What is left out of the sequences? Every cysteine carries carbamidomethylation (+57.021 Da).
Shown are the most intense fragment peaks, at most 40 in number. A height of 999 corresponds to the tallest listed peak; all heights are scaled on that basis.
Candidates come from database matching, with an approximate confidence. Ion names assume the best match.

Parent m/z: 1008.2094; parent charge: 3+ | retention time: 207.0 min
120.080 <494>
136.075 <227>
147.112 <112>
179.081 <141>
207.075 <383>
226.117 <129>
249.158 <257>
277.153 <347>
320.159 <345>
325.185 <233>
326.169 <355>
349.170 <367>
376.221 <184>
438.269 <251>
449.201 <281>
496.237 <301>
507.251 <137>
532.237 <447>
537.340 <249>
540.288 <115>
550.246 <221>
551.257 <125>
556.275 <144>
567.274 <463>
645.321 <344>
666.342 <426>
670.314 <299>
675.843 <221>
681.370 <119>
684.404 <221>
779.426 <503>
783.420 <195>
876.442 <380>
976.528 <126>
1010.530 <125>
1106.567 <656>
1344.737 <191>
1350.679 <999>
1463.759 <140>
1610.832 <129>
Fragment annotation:
147.112: y(1) +K
670.314: y(5)
1010.530: y(8) +NLI
1350.679: y(11) +PGW
675.843: y(11)++
1463.759: y(12) +L
1610.832: y(13) +F
207.075: b(1) +[Carbamyl]-Y
320.159: b(2) +I
449.201: b(3) +E
550.246: b(4) +T
876.442: b(7) +LNV
532.237: b(4)-H2O
645.321: b(5)-H2O
179.081: a(1)
226.117: internal-PGA
249.158: internal-IY-CO
277.153: internal-IY
325.185: internal-VPGA
438.269: internal-PGAVL
537.340: internal-PGAVLV
681.370: internal-PGWNLI
120.080: immonium F
136.075: immonium Y
Leading candidate: [Carbamyl]-YIETLNVPGAVLVFLPGWNLIYTMQK 90%
Mods: carbamylation on the N-terminus
Theoretical neutral mass: 3021.6038 Da
Explained intensity: 60%
Protein: ATP-dependent RNA helicase A (DHX9, Q08211)
Location: 643-668
Organism: Homo sapiens
Observed mass: 3021.606 Da

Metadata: Species sampled: Homo sapiens. Conditions of this sample: run type: fraction series; strain: HEK293; material: cells; dose: 1 mg peptide; fraction: 01. The peptides result from digestion with trypsin. Fragmentation was carried out by HCD.